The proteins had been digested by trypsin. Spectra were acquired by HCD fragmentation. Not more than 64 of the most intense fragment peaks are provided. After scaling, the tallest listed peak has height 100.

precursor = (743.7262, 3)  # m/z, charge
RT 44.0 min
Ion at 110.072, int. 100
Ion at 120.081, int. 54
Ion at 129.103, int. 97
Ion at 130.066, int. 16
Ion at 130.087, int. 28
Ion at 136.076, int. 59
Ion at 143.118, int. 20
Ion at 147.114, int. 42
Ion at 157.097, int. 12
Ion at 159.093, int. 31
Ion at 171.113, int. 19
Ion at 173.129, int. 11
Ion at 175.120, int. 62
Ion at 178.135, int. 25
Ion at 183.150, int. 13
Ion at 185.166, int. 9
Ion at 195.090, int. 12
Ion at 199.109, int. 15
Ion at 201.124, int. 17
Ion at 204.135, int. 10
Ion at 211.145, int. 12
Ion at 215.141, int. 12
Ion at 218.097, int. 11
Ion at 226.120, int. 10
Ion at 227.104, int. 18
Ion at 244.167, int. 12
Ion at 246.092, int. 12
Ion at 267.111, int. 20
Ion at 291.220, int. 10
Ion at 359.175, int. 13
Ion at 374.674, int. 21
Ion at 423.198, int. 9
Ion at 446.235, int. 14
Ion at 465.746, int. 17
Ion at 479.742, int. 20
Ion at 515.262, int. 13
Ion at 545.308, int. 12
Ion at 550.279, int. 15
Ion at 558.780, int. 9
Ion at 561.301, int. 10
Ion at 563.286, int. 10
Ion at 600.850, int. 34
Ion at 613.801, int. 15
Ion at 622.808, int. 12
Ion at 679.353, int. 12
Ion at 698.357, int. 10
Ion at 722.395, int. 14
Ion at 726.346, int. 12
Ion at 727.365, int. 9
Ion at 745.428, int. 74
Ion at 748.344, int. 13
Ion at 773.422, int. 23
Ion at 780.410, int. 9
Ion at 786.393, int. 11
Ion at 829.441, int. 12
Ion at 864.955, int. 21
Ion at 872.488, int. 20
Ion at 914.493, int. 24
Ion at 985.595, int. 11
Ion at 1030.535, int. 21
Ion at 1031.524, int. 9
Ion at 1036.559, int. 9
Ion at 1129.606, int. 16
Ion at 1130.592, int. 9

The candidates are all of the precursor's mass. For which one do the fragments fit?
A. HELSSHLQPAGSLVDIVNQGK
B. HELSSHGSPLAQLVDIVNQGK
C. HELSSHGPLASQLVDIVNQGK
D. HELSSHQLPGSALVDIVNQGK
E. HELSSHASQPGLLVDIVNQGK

HELSSHGPLASQLVDIVNQGK, labeled C. For the b and y ions, the match counts are 12 for A, 13 for B, 16 for C, 11 for D and 10 for E.

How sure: almost certain
Peak labels:
y1 147.114
y2 204.135
y4 446.235
y5 545.308
y7 773.422
y8 872.488
b2 267.111
b7 748.344
b7 2+ 374.674
b8 2+ 423.198
b9 2+ 479.742
b10 2+ 515.262
b11 2+ 558.780
b12 2+ 622.808
b13 2+ 679.353
b15 2+ 786.393
y1-H2O 129.103
y1-NH3 130.087
b12-H2O 2+ 613.801
Imm-H 110.072